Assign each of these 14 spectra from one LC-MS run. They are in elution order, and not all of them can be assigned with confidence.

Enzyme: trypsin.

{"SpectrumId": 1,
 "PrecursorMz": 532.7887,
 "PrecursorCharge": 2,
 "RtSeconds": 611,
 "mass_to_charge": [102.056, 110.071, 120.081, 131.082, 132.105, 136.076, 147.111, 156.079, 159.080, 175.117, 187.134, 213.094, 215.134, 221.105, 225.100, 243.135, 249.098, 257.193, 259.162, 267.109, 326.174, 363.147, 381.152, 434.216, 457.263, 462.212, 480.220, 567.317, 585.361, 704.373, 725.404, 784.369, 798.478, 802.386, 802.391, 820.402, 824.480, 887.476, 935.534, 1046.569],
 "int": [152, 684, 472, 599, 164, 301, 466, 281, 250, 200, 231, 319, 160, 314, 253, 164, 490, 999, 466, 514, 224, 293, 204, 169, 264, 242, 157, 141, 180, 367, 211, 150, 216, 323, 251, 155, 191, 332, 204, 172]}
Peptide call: EHNVKPDIL
Match confidence: 99%
Matched peaks:
- 102.056: a1
- 110.071: immonium H
- 249.098: b2-H2O
- 267.109: b2
- 326.174: internal-PDI
- 363.147: b3-H2O
- 381.152: b3
- 457.263: y4
- 462.212: b4-H2O
- 480.220: b4
- 585.361: y5
- 798.478: y7
- 802.386: b7-H2O
- 820.402: b7
- 935.534: y8

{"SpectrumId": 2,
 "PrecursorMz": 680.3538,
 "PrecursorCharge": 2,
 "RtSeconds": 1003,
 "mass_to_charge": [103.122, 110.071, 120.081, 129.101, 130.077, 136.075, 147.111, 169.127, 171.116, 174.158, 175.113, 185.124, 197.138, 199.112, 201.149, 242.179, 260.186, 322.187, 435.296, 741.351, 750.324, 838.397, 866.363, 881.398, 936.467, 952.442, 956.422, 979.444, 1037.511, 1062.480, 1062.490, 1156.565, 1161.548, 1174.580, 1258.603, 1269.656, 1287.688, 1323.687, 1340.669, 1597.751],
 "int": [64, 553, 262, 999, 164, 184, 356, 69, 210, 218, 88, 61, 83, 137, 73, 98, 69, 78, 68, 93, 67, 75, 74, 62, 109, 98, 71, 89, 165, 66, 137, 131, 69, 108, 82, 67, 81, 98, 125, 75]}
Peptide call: ALHTAEEEAFLK with an M+1 precursor
Match confidence: 99%
Matched peaks:
- 110.071: immonium H
- 120.081: immonium F
- 129.101: y1-H2O
- 147.111: y1
- 322.187: b3
- 881.398: b8
- 936.467: y8
- 952.442: b9
- 1037.511: y9
- 1156.565: y10-H2O
- 1174.580: y10
- 1269.656: y11-H2O

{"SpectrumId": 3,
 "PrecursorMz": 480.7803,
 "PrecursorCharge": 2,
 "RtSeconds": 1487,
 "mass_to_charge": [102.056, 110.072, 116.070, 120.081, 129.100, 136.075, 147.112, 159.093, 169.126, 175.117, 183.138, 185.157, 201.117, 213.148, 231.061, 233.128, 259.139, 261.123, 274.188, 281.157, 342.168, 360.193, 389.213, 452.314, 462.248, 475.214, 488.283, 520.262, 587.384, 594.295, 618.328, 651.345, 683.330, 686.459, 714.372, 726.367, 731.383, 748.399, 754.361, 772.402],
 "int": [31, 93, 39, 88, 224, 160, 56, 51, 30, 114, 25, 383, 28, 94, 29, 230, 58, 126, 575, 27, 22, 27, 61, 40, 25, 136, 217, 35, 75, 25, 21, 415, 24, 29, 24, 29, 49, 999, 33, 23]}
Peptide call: IVPYVDVR
Match confidence: 99%
Matched peaks:
- 136.075: immonium Y
- 175.117: y1
- 233.128: internal-PY-CO
- 261.123: internal-PY
- 274.188: y2
- 360.193: internal-VPY
- 389.213: y3
- 488.283: y4
- 651.345: y5
- 748.399: y6

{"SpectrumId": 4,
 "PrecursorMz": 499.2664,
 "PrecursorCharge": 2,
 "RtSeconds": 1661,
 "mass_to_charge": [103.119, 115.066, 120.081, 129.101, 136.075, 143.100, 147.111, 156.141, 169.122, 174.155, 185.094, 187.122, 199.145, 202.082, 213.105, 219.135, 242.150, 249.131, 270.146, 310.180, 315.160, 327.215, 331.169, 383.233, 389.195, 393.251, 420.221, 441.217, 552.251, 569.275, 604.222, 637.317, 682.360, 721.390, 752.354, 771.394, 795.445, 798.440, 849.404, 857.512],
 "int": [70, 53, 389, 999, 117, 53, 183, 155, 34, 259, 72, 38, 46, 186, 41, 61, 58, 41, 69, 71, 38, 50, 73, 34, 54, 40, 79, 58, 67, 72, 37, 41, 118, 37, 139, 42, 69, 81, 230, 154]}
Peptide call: SNLLQMYK with an M+1 precursor
Match confidence: 99%
Matched peaks:
- 129.101: y1-H2O
- 136.075: immonium Y
- 147.111: y1
- 202.082: b2
- 310.180: y2
- 441.217: y3
- 552.251: y4-NH3
- 569.275: y4
- 682.360: y5
- 795.445: y6

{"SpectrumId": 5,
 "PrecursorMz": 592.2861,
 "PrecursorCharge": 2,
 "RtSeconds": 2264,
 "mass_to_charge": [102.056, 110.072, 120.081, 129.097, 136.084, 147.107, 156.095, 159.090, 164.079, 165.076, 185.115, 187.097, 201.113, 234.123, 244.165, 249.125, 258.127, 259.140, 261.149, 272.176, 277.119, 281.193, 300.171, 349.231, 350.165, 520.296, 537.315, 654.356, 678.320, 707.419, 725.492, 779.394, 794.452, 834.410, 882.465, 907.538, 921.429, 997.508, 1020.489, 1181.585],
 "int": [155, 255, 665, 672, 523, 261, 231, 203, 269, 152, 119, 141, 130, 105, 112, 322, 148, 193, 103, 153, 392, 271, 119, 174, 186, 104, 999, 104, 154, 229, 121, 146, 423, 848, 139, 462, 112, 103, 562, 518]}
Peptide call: unknown

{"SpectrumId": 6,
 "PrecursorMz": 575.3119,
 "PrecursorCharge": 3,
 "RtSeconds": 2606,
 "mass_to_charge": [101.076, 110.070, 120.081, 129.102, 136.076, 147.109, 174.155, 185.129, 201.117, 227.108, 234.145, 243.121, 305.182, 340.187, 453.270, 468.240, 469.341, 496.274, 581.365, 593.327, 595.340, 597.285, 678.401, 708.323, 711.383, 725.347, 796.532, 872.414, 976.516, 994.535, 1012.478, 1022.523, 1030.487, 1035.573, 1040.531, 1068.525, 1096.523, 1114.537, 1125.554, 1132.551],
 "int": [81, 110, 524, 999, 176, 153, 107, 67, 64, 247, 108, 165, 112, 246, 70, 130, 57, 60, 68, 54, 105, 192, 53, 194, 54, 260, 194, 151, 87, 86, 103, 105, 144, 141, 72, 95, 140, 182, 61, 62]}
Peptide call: LKPELLGTFQEYASK
Match confidence: 99%
Matched peaks:
- 120.081: immonium F
- 129.102: y1-H2O
- 136.076: immonium Y
- 234.145: y2
- 305.182: y3
- 340.187: internal-PEL
- 453.270: internal-PELL
- 468.240: y4
- 581.365: b5
- 597.285: y5
- 708.323: y6-NH3
- 725.347: y6
- 872.414: y7
- 1012.478: y9-H2O
- 1030.487: y9
- 1125.554: y10-H2O

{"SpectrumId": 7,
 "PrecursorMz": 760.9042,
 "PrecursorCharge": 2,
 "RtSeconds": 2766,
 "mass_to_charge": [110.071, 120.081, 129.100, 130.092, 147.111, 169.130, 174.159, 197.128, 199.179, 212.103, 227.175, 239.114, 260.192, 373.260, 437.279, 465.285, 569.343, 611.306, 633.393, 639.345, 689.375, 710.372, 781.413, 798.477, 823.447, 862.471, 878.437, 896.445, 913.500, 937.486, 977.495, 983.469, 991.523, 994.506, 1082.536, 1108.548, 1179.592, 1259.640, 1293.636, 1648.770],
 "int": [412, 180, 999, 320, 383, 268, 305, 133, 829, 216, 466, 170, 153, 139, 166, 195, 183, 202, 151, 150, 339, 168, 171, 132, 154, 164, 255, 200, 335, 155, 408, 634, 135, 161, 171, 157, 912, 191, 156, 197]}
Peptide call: LLNPVSDAVFESTK with an M+1 precursor
Match confidence: 99%
Matched peaks:
- 120.081: immonium F
- 147.111: y1
- 197.128: internal-PV
- 199.179: a2
- 212.103: internal-NP
- 227.175: b2
- 611.306: y5
- 710.372: y6
- 781.413: y7
- 878.437: y8-H2O
- 896.445: y8
- 983.469: y9
- 1082.536: y10
- 1179.592: y11
- 1293.636: y12

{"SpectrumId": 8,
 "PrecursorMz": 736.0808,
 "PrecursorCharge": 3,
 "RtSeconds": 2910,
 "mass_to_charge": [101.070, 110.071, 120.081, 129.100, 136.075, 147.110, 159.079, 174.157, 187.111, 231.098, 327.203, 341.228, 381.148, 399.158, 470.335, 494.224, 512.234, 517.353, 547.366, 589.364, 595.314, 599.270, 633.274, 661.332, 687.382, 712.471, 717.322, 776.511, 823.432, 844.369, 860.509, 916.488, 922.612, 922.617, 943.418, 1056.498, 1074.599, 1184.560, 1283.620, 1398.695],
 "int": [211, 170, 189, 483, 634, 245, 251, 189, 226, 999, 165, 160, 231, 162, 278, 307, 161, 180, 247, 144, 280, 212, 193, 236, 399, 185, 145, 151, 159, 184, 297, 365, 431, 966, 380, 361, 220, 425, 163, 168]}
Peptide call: DAYEIDHVIQVPINKPLLK with an M+1 precursor
Match confidence: 90%
Matched peaks:
- 101.070: immonium Q
- 110.071: immonium H
- 136.075: immonium Y
- 159.079: a2
- 470.335: y4
- 712.471: y6
- 922.612: y8
- 943.418: b8
- 1056.498: b9
- 1184.560: b10
- 1283.620: b11

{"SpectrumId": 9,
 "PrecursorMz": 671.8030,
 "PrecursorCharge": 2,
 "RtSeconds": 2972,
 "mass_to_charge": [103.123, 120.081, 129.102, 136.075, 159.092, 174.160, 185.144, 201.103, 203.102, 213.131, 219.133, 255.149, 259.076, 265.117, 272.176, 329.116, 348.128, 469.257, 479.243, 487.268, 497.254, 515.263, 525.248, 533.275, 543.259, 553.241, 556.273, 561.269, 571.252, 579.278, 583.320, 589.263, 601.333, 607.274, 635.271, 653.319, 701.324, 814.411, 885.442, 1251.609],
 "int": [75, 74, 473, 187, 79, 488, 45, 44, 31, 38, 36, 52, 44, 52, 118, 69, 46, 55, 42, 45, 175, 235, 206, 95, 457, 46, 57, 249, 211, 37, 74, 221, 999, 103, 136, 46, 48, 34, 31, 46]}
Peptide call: WLSGEQLAEM(+15.99)Y
Match confidence: 70%
Matched peaks:
- 136.075: immonium Y
- 159.092: immonium W
- 265.117: y2-CH4SO
- 272.176: a2
- 329.116: y2
- 701.324: b6
- 814.411: b7
- 885.442: b8

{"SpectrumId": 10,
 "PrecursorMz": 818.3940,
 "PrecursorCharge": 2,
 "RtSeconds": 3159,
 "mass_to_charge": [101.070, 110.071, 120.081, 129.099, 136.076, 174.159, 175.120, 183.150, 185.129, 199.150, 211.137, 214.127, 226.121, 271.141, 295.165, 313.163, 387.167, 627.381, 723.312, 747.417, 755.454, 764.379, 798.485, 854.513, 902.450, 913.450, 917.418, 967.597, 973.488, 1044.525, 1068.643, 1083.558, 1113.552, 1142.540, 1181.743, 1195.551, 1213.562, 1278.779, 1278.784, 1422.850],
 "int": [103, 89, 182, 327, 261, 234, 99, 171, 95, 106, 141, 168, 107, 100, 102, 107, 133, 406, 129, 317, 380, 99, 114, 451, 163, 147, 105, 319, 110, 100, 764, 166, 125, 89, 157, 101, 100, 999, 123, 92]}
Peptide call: QFQFDGPPPQAGAIY
Match confidence: 85%
Matched peaks:
- 101.070: a1
- 120.081: immonium F
- 136.076: immonium Y
- 295.165: y2
- 387.167: b3-NH3
- 723.312: b6
- 917.418: b8
- 1142.540: b10
- 1195.551: b11-H2O
- 1213.562: b11

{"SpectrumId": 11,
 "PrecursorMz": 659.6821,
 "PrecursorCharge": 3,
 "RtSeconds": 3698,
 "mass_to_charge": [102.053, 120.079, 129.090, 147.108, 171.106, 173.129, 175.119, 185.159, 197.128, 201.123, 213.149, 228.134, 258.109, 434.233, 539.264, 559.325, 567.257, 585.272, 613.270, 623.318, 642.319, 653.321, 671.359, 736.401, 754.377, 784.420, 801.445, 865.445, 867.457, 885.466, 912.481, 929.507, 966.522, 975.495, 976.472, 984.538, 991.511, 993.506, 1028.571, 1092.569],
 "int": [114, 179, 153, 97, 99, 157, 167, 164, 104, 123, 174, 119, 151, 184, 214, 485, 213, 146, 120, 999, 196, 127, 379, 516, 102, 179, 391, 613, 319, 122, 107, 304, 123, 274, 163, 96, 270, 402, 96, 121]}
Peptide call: IGDGSLQLTVQEISTM(+15.99)IR
Match confidence: 90%
Matched peaks:
- 173.129: internal-SL-CO
- 175.119: y1
- 201.123: internal-SL
- 228.134: internal-VQ
- 258.109: internal-QE
- 623.318: y5
- 653.321: b7-H2O
- 736.401: y6
- 784.420: b8
- 801.445: y7-CH4SO
- 865.445: y7
- 867.457: b9-H2O
- 885.466: b9
- 929.507: y8-CH4SO
- 966.522: b10-H2O
- 975.495: y8-H2O
- 976.472: y8-NH3
- 984.538: b10
- 993.506: y8
- 1028.571: y9-CH4SO
- 1092.569: y9

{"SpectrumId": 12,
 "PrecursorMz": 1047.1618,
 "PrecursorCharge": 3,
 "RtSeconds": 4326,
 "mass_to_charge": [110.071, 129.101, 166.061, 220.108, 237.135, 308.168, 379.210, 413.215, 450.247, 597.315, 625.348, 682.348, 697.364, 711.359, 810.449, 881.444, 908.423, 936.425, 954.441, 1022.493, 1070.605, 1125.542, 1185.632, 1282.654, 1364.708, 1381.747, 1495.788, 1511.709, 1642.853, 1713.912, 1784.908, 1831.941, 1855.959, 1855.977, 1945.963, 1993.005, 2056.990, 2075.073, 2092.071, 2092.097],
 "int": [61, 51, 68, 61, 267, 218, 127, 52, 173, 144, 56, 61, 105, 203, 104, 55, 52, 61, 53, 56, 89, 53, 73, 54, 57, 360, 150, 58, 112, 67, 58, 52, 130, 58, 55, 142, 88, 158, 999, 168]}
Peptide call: EVSDVEELQ(+0.98)EQELVATDVQDSLYGDLSK
Match confidence: 20%
Next best: EVSDVEELQEQELVATDVQDSLYGDLSK with an M+1 precursor [20%]; EVSDVEELQEQ(+0.98)ELVATDVQDSLYGDLSK [20%]
Matched peaks for the first candidate:
- 129.101: y1-H2O
- 682.348: y6
- 1125.542: y10
- 1511.709: y14

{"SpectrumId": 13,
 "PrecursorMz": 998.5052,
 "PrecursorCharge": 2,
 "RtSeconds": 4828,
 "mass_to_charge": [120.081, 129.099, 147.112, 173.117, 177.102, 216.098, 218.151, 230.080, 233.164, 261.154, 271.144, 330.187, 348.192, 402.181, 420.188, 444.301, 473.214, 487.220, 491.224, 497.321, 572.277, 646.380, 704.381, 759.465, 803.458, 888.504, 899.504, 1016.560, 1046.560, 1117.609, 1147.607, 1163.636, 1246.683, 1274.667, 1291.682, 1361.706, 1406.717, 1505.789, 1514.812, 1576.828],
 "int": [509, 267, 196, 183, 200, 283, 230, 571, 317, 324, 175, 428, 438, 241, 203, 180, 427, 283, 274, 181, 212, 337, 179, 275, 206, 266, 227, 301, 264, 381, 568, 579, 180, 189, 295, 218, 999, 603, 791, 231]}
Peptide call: GFNTAVDQFQELSDLLAK
Match confidence: 99%
Matched peaks:
- 120.081: immonium F
- 147.112: y1
- 177.102: a2
- 216.098: internal-NT
- 218.151: y2
- 402.181: b4-H2O
- 420.188: b4
- 473.214: b5-H2O
- 491.224: b5
- 572.277: b6-H2O
- 646.380: y6
- 759.465: y7
- 888.504: y8
- 1016.560: y9
- 1163.636: y10
- 1274.667: y11-NH3
- 1291.682: y11
- 1406.717: y12
- 1505.789: y13
- 1576.828: y14

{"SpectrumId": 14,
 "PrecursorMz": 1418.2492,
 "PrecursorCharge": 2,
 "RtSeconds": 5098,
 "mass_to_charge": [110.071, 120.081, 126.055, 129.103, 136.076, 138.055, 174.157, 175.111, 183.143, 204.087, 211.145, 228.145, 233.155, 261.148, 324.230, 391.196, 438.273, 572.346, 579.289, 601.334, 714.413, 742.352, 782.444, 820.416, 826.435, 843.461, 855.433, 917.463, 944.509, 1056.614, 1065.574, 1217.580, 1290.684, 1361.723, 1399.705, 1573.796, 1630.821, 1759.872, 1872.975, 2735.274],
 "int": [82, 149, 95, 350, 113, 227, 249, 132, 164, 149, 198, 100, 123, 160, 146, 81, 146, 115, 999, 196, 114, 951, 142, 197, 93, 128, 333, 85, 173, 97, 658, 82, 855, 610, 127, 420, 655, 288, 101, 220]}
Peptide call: LFTPLLNYLEGPDAPQPIIYPYGSR with an M+1 precursor
Match confidence: 90%
Matched peaks:
- 120.081: immonium F
- 136.076: immonium Y
- 211.145: internal-PL
- 324.230: internal-PLL
- 391.196: internal-LNY
- 438.273: internal-PLLN
- 572.346: b5
- 579.289: y5
- 601.334: internal-PLLNY
- 742.352: y6
- 782.444: b7-NH3
- 855.433: y7
- 1065.574: y9
- 1290.684: y11
- 1361.723: y12
- 1573.796: y14
- 1630.821: y15
- 1759.872: y16